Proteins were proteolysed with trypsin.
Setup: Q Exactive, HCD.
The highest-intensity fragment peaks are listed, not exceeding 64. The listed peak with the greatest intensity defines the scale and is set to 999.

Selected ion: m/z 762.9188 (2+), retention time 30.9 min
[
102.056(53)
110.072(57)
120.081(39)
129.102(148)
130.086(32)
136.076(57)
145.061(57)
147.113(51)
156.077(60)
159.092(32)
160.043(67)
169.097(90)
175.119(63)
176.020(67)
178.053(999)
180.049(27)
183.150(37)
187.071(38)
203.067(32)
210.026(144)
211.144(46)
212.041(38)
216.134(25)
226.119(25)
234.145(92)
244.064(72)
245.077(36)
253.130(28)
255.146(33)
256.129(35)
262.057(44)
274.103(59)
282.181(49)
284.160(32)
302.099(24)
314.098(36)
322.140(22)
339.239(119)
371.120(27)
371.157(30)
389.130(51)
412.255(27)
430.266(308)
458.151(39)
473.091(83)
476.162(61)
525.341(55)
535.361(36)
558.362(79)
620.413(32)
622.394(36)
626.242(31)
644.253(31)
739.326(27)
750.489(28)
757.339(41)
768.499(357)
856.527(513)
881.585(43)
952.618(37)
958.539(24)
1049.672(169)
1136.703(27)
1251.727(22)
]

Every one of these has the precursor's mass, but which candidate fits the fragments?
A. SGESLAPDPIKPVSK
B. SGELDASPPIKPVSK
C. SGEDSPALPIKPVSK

C: SGEDSPALPIKPVSK.

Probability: 99%
Peak annotations: 147.113 is y1; 234.145 is y2; 430.266 is y4; 558.362 is y5; 768.499 is y7; 881.585 is y8; 952.618 is y9; 1049.672 is y10; 525.341 is y10++; 1136.703 is y11; 1251.727 is y12; 145.061 is b2; 274.103 is b3; 389.130 is b4; 476.162 is b5; 644.253 is b7; 757.339 is b8; 129.102 is y1-H2O; 130.086 is y1-NH3; 216.134 is y2-H2O; 412.255 is y4-H2O; 750.489 is y7-H2O; 371.120 is b4-H2O; 458.151 is b5-H2O; 626.242 is b7-H2O; 739.326 is b8-H2O; 256.129 is SPA internal; 282.181 is PAL internal; 284.160 is PVS internal; 302.099 is GED internal; 339.239 is PIK internal; 371.157 is DSPA internal; 535.361 is PIKPV internal; 620.413 is PALPIK internal; 622.394 is PIKPVS internal; 102.056 is imm. E